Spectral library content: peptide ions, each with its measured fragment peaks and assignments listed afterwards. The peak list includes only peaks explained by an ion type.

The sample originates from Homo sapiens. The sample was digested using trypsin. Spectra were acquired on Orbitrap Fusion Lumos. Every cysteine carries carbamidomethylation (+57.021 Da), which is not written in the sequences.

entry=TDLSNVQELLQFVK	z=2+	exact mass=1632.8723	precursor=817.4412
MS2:
> 147.112;0.22 "y1"
> 189.087;0.16 "a2"
> 201.123;0.14 "int LS"
> 202.082;0.11 "int SN"
> 217.082;0.61 "b2"
> 242.150;0.10 "int LQ"
> 246.181;0.17 "y2"
> 258.108;0.06 "int QE"
> 301.151;0.08 "int SNV"
> 312.155;0.06 "b3-18"
> 315.166;0.09 "int LSN"
> 316.152;0.05 "int DLS"
> 330.166;0.27 "b3"
> 357.178;0.05 "int VQE"
> 371.193;0.11 "int QEL"
> 375.203;0.06 "int QFV"
> 389.216;0.06 "int LQF"
> 393.250;0.36 "y3"
> 399.187;0.18 "b4-18"
> 414.235;0.06 "int LSNV"
> 417.199;0.10 "b4"
> 484.275;0.08 "int QELL"
> 503.298;0.11 "y4-18"
> 504.283;0.18 "y4-17"
> 513.230;0.12 "b5-18"
> 514.217;0.14 "b5-17"
> 521.309;0.36 "y4"
> 531.241;0.08 "b5"
> 613.289;0.11 "b6-17"
> 630.309;0.18 "b6"
> 634.393;0.38 "y5"
> 747.477;0.30 "y6"
> 876.519;0.46 "y7"
> 986.567;0.14 "y8-18"
> 987.551;0.45 "y8-17"
> 1004.577;1.00 "y8"
> 1103.646;0.42 "y9"
> 1200.659;0.07 "y10-17"
> 1217.689;0.39 "y10"
> 1287.700;0.11 "y11-17"
> 1304.719;0.50 "y11"
> 1417.800;0.07 "y12"
//
Assignment confidence: 0.99

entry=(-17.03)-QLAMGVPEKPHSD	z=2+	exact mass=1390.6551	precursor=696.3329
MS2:
> 260.106;0.11 "int AMG"
> 268.166;0.14 "a3"
> 288.134;0.35 "int MGV"
> 296.161;0.16 "b3"
> 355.198;0.12 "int PEK"
> 405.192;0.13 "y7^2+"
> 427.200;0.29 "b4"
> 437.178;0.14 "y4-18"
> 455.187;0.46 "y4"
> 484.222;0.62 "b5"
> 583.283;0.09 "b6"
> 676.342;0.10 "int PEKPHS"
> 792.360;0.40 "b8-17"
> 809.380;1.00 "b8"
> 965.450;0.11 "y9"
//
Assignment confidence: 0.99

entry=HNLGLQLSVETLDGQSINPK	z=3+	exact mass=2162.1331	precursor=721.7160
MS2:
> 173.128;0.24 "int LS-28"
> 187.107;0.11 "int SV"
> 187.143;0.20 "int TL-28"
> 201.122;0.16 "int LS"
> 212.102;0.21 "int NP"
> 215.138;0.14 "int TL"
> 229.117;0.18 "int VE"
> 244.165;0.68 "y2"
> 252.108;0.16 "b2"
> 332.182;0.11 "b6^2+"
> 341.181;0.19 "y3-17"
> 358.207;0.51 "y3"
> 388.725;0.12 "b7^2+"
> 422.213;0.21 "b4"
> 423.232;0.34 "b8-18^2+"
> 432.236;0.12 "b8^2+"
> 471.293;0.13 "y4"
> 472.767;0.14 "b9-18^2+"
> 535.297;0.46 "b5"
> 558.323;0.27 "y5"
> 663.356;0.74 "b6"
> 743.401;0.60 "y7"
> 776.438;0.39 "b7"
> 845.461;0.61 "b8-18"
> 858.429;1.00 "y8"
> 863.467;0.32 "b8"
> 944.529;0.18 "b9-18"
> 951.478;0.12 "b18-18^2+"
> 962.535;0.23 "b9"
> 971.511;0.32 "y9"
> 1072.569;0.28 "y10"
> 1091.583;0.28 "b10"
> 1174.614;0.20 "b11-18"
> 1184.579;0.11 "y11-17"
> 1201.601;0.36 "y11"
//
Assignment confidence: 0.99

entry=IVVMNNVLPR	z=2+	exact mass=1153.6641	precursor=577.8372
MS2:
> 175.118;0.21 "y1"
> 185.164;0.64 "a2"
> 213.158;0.45 "b2"
> 255.145;0.07 "y2-17"
> 272.171;0.22 "y2"
> 312.228;0.06 "b3"
> 385.255;0.13 "y3"
> 459.197;0.05 "int VMNN"
> 484.318;0.04 "y4"
> 598.362;0.09 "y5"
> 695.386;0.05 "y6-17"
> 712.406;0.34 "y6"
> 843.447;0.51 "y7"
> 942.520;1.00 "y8"
> 1041.583;0.11 "y9"
//
Assignment confidence: 0.99

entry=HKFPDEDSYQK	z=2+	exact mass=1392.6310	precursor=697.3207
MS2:
> 129.102;1.00 "y1-18"
> 130.086;0.27 "y1-17"
> 136.075;0.45 "immonium Y"
> 147.112;0.35 "y1"
> 248.150;0.42 "b2-18"
> 258.143;0.30 "y2-17"
> 266.161;0.68 "b2"
> 395.220;0.35 "b3-18"
> 413.228;0.27 "b3"
> 525.263;0.33 "y4"
> 981.416;0.73 "y8"
> 1128.488;0.81 "y9"
> 1256.573;0.27 "y10"
//
Assignment confidence: 0.99